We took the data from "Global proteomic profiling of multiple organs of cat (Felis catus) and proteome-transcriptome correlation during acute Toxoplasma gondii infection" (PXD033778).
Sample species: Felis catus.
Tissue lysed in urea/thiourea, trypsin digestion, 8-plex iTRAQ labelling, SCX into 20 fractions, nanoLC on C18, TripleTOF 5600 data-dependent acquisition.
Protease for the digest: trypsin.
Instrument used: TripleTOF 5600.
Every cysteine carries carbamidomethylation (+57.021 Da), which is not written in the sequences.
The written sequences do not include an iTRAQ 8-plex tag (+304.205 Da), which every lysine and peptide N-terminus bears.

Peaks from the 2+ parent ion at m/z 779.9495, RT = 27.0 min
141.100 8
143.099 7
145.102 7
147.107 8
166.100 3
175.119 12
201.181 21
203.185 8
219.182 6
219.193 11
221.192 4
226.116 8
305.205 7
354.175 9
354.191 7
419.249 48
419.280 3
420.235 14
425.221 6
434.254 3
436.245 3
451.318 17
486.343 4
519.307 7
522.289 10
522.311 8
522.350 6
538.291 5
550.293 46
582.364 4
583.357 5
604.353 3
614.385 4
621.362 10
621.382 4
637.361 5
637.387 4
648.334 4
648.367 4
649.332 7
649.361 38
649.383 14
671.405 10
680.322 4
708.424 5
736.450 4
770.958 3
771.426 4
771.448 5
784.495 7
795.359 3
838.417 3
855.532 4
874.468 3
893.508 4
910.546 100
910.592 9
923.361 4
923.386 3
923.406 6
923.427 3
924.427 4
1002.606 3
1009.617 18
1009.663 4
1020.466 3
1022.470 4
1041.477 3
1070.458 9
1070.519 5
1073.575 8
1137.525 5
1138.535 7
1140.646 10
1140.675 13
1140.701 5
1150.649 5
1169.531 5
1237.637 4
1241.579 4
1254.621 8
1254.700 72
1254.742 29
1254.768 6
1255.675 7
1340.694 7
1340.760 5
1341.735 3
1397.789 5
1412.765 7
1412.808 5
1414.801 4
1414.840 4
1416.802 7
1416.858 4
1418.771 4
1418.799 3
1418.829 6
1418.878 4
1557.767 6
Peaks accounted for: 175.119 y1, 486.343 y4, 910.546 y8, 1009.617 y9, 1140.646 y10, 419.249 b1, 550.293 b2, 649.361 b3, 874.468 b5, 1073.575 b7, 893.508 y8-NH3, 522.311 a2, 621.362 a3, 770.958 p-H2O 2+, 771.448 p-NH3 2+, 354.175 internal PQQ, 637.361 internal PQQALV
Candidate: NMVPQQALVVR - 0.99
Mods: only the fixed ones
Calculated mass: 1557.8968 Da
Bond coverage: 6 of 10
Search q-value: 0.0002
Source protein: Sodium/potassium-transporting ATPase subunit alpha (ATP1A2, A0ABI7WVX8)
Protein positions: 161-171
Neutral mass: 1557.884 Da